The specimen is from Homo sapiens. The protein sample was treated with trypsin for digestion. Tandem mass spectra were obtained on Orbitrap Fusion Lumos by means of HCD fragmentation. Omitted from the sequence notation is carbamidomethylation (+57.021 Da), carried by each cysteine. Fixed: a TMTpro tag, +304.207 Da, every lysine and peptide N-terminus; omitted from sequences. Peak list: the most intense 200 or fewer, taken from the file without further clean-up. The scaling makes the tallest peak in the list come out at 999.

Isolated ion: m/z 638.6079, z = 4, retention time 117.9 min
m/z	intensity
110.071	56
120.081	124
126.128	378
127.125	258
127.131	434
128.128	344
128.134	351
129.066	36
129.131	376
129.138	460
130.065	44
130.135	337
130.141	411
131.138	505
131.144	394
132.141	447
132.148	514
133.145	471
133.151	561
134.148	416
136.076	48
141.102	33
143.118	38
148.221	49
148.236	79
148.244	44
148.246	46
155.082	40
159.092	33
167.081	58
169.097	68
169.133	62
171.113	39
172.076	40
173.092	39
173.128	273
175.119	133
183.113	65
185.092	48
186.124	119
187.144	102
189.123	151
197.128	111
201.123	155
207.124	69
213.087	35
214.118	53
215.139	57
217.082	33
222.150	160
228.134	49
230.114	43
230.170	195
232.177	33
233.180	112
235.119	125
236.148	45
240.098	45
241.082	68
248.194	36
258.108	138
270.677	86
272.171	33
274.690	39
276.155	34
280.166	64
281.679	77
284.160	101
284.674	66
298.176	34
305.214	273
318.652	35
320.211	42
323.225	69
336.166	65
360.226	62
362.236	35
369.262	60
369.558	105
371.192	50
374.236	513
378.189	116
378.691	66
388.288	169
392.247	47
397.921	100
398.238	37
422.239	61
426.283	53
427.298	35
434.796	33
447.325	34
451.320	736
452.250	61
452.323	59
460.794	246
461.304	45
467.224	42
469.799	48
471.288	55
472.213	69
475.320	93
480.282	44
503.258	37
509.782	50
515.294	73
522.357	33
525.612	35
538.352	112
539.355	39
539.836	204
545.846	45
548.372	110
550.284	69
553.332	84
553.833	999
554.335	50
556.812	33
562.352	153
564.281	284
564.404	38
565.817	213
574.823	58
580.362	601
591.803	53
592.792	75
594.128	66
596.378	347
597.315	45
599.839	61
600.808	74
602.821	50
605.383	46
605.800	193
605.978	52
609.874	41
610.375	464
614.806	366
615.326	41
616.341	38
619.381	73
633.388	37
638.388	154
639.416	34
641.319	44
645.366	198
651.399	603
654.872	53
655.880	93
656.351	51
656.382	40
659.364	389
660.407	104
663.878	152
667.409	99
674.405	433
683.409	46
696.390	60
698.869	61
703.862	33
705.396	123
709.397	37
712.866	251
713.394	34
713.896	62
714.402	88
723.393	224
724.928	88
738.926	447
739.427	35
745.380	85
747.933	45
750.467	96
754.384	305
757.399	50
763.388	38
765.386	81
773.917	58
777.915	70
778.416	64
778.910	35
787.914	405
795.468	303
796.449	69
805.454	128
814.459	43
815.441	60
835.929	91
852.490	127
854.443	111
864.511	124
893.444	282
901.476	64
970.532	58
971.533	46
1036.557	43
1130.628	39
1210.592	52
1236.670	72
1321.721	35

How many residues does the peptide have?
14 amino acid residues.

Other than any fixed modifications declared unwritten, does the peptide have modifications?
Yes. To report: phosphorylation on S4.

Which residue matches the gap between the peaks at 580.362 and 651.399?
The separation is 71.037, consistent with alanine (A) at residue mass 71.037.

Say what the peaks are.
553.833 b5-H3PO4++
451.320 y1+
651.399 y3+
580.362 y2+
133.151 tag reporter
132.148 tag reporter
131.138 tag reporter
133.145 tag reporter
610.375 b6-H3PO4++
129.138 tag reporter
132.141 tag reporter
738.926 b8-H3PO4++
127.131 tag reporter
134.148 tag reporter
130.141 tag reporter
787.914 b8++
131.144 tag reporter
659.364 b6++
126.128 tag reporter
129.131 tag reporter
128.134 tag reporter
128.128 tag reporter
130.135 tag reporter
795.468 b9-H3PO4++
305.214 tag ion
127.125 tag reporter
460.794 b4-H3PO4++
723.393 b7++
562.352 y2-H2O+
258.108 internal QE
852.490 b10-H3PO4++
864.511 y5+
186.124 internal NV-CO
750.467 y4+
281.679 y2-H2O++
901.476 b10++
369.262 b1++
452.323 y1+ isotope
214.118 internal NV
426.283 b3++
554.335 b5-H3PO4++ isotope
509.782 b4++
371.192 internal IQE
602.821 b5++
228.134 internal IN
240.098 internal QE-H2O
230.114 internal QE-CO
171.113 internal VA
143.118 internal VA-CO
633.388 y3-H2O+
398.238 internal INVA
739.427 b8-H3PO4++ isotope
159.092 imm W

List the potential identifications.
  KGGS(+79.97)WIQEINVAEK, 99%

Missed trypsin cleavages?
1, namely after K1.